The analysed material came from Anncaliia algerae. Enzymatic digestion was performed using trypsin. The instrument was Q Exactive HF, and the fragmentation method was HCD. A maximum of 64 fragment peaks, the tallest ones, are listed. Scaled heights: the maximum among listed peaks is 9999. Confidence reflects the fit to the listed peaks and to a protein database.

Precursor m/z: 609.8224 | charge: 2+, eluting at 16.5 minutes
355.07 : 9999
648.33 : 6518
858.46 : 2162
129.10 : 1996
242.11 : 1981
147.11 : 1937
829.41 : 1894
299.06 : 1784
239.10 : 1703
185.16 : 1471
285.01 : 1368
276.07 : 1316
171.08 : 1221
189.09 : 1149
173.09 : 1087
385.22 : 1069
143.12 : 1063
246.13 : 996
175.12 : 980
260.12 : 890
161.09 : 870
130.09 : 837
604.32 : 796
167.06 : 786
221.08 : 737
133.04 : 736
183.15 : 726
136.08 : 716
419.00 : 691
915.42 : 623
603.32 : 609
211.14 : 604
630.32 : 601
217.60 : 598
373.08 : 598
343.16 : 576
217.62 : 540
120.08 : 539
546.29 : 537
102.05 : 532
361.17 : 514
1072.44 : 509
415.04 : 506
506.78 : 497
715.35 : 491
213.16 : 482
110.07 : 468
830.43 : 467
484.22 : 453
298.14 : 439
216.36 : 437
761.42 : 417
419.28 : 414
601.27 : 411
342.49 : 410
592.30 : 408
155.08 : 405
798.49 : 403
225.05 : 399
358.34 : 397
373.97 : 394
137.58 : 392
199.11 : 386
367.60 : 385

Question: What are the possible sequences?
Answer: TSATPIPGPSYK
Est. probability: 0.99

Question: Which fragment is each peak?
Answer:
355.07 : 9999 none
648.33 : 6518 y(6)
858.46 : 2162 y(8)
129.10 : 1996 y(1)-H2O
242.11 : 1981 b(3)-H2O
147.11 : 1937 y(1)
829.41 : 1894 none
299.06 : 1784 none
239.10 : 1703 none
185.16 : 1471 none
285.01 : 1368 none
276.07 : 1316 none
171.08 : 1221 b(2)-H2O
189.09 : 1149 b(2)
173.09 : 1087 none
385.22 : 1069 none
143.12 : 1063 none
246.13 : 996 none
175.12 : 980 none
260.12 : 890 b(3)
161.09 : 870 a(2)
130.09 : 837 y(1)-NH3
604.32 : 796 none
167.06 : 786 none
221.08 : 737 none
133.04 : 736 none
183.15 : 726 none
136.08 : 716 Y immonium
419.00 : 691 none
915.42 : 623 none
603.32 : 609 none
211.14 : 604 none
630.32 : 601 y(6)-H2O
217.60 : 598 none
373.08 : 598 none
343.16 : 576 b(4)-H2O
217.62 : 540 none
120.08 : 539 none
546.29 : 537 none
102.05 : 532 none
361.17 : 514 b(4)
1072.44 : 509 none
415.04 : 506 none
506.78 : 497 y(10)-H2O++
715.35 : 491 none
213.16 : 482 none
110.07 : 468 none
830.43 : 467 none
484.22 : 453 none
298.14 : 439 none
216.36 : 437 none
761.42 : 417 y(7)
419.28 : 414 none
601.27 : 411 none
342.49 : 410 none
592.30 : 408 none
155.08 : 405 none
798.49 : 403 none
225.05 : 399 none
358.34 : 397 none
373.97 : 394 none
137.58 : 392 none
199.11 : 386 none
367.60 : 385 none

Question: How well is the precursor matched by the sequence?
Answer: Compared with the calculated m/z (609.8219), the error amounts to +0.9 ppm.